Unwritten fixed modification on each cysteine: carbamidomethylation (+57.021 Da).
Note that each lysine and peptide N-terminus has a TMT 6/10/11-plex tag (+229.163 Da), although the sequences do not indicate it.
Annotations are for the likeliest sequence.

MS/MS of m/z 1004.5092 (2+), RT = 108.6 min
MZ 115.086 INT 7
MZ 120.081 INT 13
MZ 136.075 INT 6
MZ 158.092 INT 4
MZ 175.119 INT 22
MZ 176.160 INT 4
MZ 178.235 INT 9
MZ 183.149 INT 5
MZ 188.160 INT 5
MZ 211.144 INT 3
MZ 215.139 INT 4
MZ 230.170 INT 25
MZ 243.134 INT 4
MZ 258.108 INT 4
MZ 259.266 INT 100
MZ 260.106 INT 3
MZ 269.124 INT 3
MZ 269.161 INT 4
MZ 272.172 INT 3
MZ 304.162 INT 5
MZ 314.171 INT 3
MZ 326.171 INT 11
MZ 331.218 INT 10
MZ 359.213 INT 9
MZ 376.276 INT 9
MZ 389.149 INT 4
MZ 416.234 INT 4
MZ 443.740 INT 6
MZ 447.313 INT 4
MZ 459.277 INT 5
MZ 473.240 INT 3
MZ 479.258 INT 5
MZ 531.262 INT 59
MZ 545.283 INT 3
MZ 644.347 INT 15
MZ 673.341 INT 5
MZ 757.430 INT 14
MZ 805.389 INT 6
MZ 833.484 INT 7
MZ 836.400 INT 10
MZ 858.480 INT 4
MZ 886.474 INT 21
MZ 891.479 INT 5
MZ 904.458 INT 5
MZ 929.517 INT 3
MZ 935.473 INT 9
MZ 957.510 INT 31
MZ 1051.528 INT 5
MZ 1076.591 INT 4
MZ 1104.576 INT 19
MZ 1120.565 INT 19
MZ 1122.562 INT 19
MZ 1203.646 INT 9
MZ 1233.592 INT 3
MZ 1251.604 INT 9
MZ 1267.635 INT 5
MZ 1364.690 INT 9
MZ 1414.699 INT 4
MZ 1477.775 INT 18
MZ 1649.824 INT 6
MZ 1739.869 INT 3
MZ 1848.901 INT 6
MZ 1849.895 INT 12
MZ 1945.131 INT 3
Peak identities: 175.119 = y1+, 304.162 = y2+, 805.389 = y6+, 904.458 = y7+, 1051.528 = y8+, 1122.562 = y9+, 1251.604 = y10+, 1364.690 = y11+, 1477.775 = y12+, 1649.824 = y14+, 359.213 = b1+, 416.234 = b2+, 531.262 = b3+, 644.347 = b4+, 757.430 = b5+, 886.474 = b6+, 957.510 = b7+, 1104.576 = b8+, 1203.646 = b9+, 158.092 = y1-NH3+, 1233.592 = y10-H2O+, 331.218 = a1+, 858.480 = a6+, 929.517 = a7+, 215.139 = int(LE-CO), 243.134 = int(LE), 258.108 = int(QE), 260.106 = int(MQ), 314.171 = int(LEA), 389.149 = int(MQE), 120.081 = Imm-F, 230.170 = cleaved tag
Interpretation: EGDILEAFVMQEIER
Match confidence: 90%
Modified residues: only the fixed ones | Precursor mass error: -7.3 ppm | Backbone bonds with an ion: 11 of 14 | Source protein: Translation initiation factor IF-2 (infB, P17889) | Residues: 701-715 | Species: Bacillus subtilis | Residues the ladder does not order: M10-I13

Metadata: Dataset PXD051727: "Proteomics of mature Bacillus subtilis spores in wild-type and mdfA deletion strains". The specimen is from Bacillus subtilis PY79. Conditions of this sample: strain: PY79; material: mature spores; extract: high pH reversed-phase peptide fraction; fraction: 2. Proteins were subjected to digestion with trypsin. The instrument used was Orbitrap Fusion.